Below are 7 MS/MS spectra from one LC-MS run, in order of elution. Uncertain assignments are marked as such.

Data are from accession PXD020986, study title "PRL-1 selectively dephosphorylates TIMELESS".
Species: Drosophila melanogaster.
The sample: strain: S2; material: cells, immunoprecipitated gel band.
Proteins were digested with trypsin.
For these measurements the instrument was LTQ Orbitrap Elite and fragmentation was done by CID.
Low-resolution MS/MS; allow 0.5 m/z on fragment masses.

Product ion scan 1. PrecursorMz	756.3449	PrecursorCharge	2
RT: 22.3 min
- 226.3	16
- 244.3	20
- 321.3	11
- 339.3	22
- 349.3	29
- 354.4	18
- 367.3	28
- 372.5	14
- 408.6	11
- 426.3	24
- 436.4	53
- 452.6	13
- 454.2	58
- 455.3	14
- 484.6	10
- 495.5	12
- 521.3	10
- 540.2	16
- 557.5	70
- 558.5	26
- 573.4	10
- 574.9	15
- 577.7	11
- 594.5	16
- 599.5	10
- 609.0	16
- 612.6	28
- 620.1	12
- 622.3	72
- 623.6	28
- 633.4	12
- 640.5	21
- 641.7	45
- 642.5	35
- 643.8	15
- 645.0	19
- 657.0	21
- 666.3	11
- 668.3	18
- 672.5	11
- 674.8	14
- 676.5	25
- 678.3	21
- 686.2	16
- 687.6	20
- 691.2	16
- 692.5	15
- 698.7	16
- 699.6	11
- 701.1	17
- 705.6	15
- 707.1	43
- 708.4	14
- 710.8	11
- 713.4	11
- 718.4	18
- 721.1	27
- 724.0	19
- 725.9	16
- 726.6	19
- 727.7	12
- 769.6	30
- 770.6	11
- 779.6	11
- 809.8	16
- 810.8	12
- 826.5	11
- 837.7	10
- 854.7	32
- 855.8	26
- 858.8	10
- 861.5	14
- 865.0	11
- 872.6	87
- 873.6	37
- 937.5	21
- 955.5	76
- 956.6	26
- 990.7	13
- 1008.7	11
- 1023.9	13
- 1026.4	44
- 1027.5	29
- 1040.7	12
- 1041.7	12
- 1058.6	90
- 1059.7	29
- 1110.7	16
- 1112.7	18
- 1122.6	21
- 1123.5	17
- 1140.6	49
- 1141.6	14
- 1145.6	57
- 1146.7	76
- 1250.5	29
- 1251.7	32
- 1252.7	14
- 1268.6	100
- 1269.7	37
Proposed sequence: GGS(+27.99)HSWEGEANKPK, tentative, 60%; or (+27.99)-GGSHSWEGEANKPK, doubtful, 30%
The doubt is over which residue is modified.
Fragment assignments under the best match:
244.3	y2
557.5	y5
872.6	y8
1058.6	y9
1145.6	y10
573.4	y10^2+
367.3	b4
454.2	b5
640.5	b6
826.5	b8
955.5	b9
1026.4	b10
1140.6	b11
1268.6	b12
226.3	y2-H2O
349.3	b4-H2O
436.4	b5-H2O
622.3	b6-H2O
937.5	b9-H2O
1122.6	b11-H2O
339.3	a4
426.3	a5
372.5	y3 or y7^2+
455.3	b5 isotope
558.5	y5 isotope
873.6	y8 isotope
956.6	b9 isotope
1027.5	b10 isotope
1059.7	y9 isotope
1141.6	b11 isotope
1269.7	b12 isotope

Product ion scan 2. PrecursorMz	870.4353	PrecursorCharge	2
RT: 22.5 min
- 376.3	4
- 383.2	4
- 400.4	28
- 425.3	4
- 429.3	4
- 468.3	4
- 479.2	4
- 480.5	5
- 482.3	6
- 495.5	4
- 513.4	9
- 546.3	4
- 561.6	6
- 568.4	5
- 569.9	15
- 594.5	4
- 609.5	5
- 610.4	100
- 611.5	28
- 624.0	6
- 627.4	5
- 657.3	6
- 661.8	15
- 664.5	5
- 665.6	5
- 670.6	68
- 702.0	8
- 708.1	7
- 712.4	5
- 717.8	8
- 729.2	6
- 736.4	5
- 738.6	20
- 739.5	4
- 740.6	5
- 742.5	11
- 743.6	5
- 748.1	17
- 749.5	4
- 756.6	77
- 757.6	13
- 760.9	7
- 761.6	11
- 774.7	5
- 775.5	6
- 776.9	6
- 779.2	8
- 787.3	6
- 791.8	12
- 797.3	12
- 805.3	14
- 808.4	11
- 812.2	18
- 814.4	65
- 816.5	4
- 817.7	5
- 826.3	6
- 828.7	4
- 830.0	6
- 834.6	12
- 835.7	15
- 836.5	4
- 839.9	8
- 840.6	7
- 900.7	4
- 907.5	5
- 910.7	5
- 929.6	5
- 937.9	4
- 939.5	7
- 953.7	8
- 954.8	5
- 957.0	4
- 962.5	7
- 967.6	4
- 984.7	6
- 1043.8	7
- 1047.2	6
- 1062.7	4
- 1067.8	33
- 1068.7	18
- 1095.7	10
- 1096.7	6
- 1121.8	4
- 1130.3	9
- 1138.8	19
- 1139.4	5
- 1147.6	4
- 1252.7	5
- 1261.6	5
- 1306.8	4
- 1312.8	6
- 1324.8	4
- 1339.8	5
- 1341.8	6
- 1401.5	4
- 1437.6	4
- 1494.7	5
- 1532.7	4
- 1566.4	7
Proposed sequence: LN(+0.98)GDSNANTNKPLPQR, fairly confident, 95%
Formula: C71H118N24O27
Calculated mass: 1738.8598 Da
Bond coverage: 11 of 15
Protein match: Ataxin-2 homolog (Atx2, Q8SWR8)
Fragment assignments:
400.4	y3
513.4	y4
610.4	y5
738.6	y6
953.7	y8
1067.8	y9
1138.8	y10
569.9	y10^2+
1252.7	y11
1339.8	y12
670.6	y12^2+
756.6	y14^2+
814.4	y15^2+
495.5	y4-H2O
834.6	y7-H2O
835.7	y7-NH3
1121.8	y10-NH3
1312.8	a13
611.5	y5 isotope
739.5	y6 isotope
836.5	y7-NH3 isotope
954.8	y8 isotope
1068.7	y9 isotope

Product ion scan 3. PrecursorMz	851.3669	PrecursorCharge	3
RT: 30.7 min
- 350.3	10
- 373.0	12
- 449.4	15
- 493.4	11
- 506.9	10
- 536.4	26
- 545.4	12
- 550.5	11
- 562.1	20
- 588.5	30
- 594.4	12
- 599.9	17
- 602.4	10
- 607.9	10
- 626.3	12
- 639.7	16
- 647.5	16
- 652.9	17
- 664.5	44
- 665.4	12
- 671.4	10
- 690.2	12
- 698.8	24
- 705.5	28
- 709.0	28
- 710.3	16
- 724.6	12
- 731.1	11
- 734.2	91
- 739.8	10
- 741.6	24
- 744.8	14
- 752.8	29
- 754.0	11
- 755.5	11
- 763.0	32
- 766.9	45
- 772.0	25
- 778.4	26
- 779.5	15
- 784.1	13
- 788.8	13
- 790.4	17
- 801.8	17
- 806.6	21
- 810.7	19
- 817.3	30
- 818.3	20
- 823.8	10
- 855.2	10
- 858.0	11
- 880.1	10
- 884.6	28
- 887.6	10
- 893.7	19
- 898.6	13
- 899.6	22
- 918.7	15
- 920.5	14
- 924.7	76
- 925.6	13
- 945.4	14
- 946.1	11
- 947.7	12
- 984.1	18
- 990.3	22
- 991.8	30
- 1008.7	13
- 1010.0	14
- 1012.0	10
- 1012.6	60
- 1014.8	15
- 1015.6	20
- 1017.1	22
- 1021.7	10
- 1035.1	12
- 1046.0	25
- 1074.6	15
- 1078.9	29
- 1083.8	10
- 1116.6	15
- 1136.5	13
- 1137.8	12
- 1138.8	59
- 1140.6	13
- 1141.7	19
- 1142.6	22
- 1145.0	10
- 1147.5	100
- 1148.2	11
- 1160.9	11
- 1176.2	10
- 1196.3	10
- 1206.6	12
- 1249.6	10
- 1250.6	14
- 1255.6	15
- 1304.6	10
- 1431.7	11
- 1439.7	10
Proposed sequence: (+57.02)-SDPYGQTGGSGNAYQNAYQSSGASK, tentative, 50%; or SD(+57.02)PYGQTGGSGNAYQNAYQSSGASK, doubtful, 20%; or anything else, doubtful, 30%
The doubt is over which residue is modified.
Fragment assignments under the best match:
449.4	y5
536.4	y6
664.5	y7
898.6	y9
1012.6	y10
1140.6	y11
817.3	y16^2+
924.7	y19^2+
1017.1	y21^2+
1147.5	y23^2+
705.5	b6
806.6	b7
920.5	b9
1249.6	b13
665.4	y7 isotope

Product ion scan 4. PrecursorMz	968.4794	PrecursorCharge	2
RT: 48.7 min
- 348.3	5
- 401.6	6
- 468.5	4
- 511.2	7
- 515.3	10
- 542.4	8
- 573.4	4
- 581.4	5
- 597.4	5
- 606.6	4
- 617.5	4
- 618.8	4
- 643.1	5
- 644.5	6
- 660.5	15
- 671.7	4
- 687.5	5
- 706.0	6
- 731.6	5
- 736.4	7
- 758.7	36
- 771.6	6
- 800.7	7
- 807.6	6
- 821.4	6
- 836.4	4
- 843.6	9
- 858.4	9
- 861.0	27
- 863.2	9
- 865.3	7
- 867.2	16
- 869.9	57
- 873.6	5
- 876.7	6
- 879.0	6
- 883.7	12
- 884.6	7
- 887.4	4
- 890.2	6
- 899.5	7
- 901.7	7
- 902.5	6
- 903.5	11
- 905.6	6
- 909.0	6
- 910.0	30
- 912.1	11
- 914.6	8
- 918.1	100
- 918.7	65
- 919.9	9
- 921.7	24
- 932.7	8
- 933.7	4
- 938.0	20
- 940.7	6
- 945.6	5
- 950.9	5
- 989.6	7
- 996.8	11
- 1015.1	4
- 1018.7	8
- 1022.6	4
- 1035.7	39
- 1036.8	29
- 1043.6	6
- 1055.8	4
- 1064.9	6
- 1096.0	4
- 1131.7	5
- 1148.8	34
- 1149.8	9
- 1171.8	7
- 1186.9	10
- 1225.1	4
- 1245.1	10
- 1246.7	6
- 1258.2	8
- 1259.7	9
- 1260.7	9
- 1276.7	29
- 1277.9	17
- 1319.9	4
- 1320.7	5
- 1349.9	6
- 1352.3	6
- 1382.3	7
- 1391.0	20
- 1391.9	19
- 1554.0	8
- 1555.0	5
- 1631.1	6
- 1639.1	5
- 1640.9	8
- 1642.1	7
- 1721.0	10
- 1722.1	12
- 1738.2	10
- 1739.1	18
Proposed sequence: TPPSYNQLNYNENLLR, confident, 99%
Formula: C85H130N24O28
Calculated mass: 1934.9486 Da
Bond coverage: 13 of 15
Protein match: Period circadian protein (per, P07663)
Fragment assignments:
401.6	y3
515.3	y4
644.5	y5
758.7	y6
921.7	y7
1035.7	y8
1148.8	y9
1276.7	y10
1391.0	y11
1554.0	y12
1640.9	y13
1738.2	y14
869.9	y14^2+
918.1	y15^2+
660.5	b6
901.7	b8
903.5	y7-H2O
1018.7	y8-NH3
1131.7	y9-NH3
1259.7	y10-NH3
1721.0	y14-NH3
771.6	b7-NH3
883.7	b8-H2O
1631.1	b14-H2O
1036.8	y8 isotope
1149.8	y9 isotope
1260.7	y10-NH3 isotope
1277.9	y10 isotope
1391.9	y11 isotope
1555.0	y12 isotope
1722.1	y14-NH3 isotope

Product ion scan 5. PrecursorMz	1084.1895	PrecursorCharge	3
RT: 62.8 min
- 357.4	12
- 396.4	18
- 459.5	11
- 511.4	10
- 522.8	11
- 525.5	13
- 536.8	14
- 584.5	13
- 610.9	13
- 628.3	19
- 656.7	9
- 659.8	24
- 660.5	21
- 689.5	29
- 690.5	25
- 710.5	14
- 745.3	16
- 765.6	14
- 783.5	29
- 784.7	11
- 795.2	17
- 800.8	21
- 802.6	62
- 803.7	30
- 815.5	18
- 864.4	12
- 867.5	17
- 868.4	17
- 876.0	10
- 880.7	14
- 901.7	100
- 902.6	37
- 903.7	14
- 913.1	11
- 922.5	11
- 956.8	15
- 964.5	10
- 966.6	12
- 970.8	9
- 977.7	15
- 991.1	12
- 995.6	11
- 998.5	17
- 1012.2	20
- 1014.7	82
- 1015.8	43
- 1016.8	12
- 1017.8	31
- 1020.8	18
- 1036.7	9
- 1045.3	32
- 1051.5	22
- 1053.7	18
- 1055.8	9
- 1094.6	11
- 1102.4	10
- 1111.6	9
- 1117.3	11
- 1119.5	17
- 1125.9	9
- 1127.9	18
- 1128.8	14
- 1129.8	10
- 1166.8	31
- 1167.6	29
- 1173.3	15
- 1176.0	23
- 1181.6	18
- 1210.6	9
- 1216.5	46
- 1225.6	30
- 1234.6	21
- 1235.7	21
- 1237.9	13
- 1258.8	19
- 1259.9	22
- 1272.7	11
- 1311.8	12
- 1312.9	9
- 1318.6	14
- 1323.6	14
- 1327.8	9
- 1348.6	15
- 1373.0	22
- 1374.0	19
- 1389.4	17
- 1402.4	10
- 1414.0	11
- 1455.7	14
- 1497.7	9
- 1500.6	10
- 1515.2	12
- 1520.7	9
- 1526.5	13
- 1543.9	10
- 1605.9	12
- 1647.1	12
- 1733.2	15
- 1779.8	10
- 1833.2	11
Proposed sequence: EAPEEARPDNYM(+15.99)VSN(+0.98)GTNMLLVIC(+57.02)ATPIK, tentative, 40%; or EAPEEARPDNYM(+15.99)VSNGTNMLLVIC(+57.02)ATPIK selected as M+1, doubtful, 35%; or EAPEEARPDNYM(+15.99)VSNGTN(+0.98)MLLVIC(+57.02)ATPIK, doubtful, 10%; or anything else, doubtful, 15%
Deamidation and a 13C precursor both add about 1 Da.
Protein match: Period circadian protein (per, P07663)
Fragment assignments under the best match:
357.4	y3
689.5	y6
802.6	y7
901.7	y8
1014.7	y9
1127.9	y10
1258.8	y11
1373.0	y12
1733.2	y16
1348.6	y24^2+
1017.8	y27^3+
783.5	b7
995.6	b9
1272.7	b11
710.5	b12^2+
1605.9	b14
1176.0	b21^2+
511.4	y5-H2O
1053.7	b19-H2O^2+
1166.8	b21-H2O^2+
1216.5	b22-H2O^2+
1543.9	b28-H2O^2+
880.7	b16-H2O^2+ or b8
784.7	b7 isotope
902.6	y8 isotope
1015.8	y9 isotope
1374.0	y12 isotope

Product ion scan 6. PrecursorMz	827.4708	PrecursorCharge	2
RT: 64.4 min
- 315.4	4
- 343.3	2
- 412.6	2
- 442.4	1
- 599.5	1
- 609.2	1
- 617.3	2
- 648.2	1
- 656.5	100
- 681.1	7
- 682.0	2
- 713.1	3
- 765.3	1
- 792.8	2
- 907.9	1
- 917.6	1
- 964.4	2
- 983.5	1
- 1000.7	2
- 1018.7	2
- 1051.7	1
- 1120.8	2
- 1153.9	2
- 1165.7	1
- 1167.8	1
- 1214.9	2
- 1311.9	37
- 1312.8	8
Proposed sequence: SAAIPPVTLTESLLNK, fairly confident, 90%
Formula: C74H128N18O24
Calculated mass: 1652.9349 Da
Bond coverage: 3 of 15
Protein match: Period circadian protein (per-RA, G7H808)
Fragment assignments:
1214.9	y11
1311.9	y12
656.5	y12^2+
713.1	y13^2+
343.3	b4
1000.7	y9-H2O
315.4	a4
1312.8	y12 isotope

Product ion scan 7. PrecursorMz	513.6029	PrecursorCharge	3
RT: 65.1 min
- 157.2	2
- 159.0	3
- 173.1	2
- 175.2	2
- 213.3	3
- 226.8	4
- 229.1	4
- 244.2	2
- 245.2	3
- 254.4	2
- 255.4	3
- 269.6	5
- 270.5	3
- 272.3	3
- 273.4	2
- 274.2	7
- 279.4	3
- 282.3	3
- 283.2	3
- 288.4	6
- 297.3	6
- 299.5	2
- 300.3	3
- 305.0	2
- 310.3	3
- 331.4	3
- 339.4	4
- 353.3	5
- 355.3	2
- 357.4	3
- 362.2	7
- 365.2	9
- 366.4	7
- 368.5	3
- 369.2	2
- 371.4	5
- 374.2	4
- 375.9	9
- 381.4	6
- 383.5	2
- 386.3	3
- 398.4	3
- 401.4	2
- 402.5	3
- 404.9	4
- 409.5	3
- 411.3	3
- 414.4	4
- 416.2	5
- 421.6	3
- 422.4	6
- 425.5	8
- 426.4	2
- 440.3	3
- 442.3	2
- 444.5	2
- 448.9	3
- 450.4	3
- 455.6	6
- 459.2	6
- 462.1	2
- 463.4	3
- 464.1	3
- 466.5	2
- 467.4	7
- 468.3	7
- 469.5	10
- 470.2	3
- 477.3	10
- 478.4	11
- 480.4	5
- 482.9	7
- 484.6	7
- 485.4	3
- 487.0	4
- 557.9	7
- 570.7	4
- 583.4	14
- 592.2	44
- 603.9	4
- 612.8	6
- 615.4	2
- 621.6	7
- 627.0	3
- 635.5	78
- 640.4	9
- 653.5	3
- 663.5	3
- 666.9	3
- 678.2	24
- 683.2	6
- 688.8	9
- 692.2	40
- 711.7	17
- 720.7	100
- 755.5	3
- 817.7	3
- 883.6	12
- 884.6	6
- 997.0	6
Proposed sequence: VGLSWLDS(+27.99)DLHLR, fairly confident, 85%; or anything else, doubtful, 15%
Formula: C69H107N19O21
Calculated mass: 1537.7889 Da
Bond coverage: 6 of 12
Fragment assignments:
175.2	y1
883.6	y7
592.2	y9^2+
635.5	y10^2+
692.2	y11^2+
720.7	y12^2+
375.9	y6-H2O^2+
711.7	y12-H2O^2+ or y12-NH3^2+
159.0	immonium W
884.6	y7 isotope